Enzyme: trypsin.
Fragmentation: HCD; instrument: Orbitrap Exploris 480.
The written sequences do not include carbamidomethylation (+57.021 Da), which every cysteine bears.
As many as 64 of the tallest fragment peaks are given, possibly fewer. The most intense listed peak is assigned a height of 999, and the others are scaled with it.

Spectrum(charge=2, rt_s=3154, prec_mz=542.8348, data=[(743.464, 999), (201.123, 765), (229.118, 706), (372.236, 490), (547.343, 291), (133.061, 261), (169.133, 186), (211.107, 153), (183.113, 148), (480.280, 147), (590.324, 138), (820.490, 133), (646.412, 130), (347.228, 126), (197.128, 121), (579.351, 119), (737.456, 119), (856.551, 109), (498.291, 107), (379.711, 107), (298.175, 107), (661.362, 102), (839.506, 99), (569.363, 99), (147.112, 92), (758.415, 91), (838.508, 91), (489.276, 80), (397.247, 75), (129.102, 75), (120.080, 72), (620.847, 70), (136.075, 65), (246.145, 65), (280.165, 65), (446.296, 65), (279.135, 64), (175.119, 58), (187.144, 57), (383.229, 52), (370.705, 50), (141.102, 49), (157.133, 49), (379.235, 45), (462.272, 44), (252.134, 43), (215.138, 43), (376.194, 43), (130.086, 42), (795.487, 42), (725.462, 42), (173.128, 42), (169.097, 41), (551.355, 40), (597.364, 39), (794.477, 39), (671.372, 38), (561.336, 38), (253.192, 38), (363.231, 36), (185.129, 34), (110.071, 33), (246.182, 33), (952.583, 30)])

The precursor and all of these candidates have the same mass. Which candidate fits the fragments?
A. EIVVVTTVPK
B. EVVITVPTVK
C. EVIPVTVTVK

EVIPVTVTVK, option C.

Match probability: 0.99
Interpreted peaks: 129.10 (y(1)-H2O), 130.09 (y(1)-NH3), 147.11 (y(1)), 169.13 (int. PV-CO), 197.13 (int. PV), 201.12 (a(2)), 211.11 (b(2)-H2O), 229.12 (b(2)), 246.18 (y(2)), 280.17 (int. PVT-H2O), 298.18 (int. PVT), 347.23 (y(3)), 363.23 (y(7)-H2O++), 372.24 (y(7)++), 397.25 (int. PVTV), 446.30 (y(4)), 498.29 (int. PVTVT), 547.34 (y(5)), 597.36 (int. PVTVTV), 646.41 (y(6)), 743.46 (y(7)), 856.55 (y(8))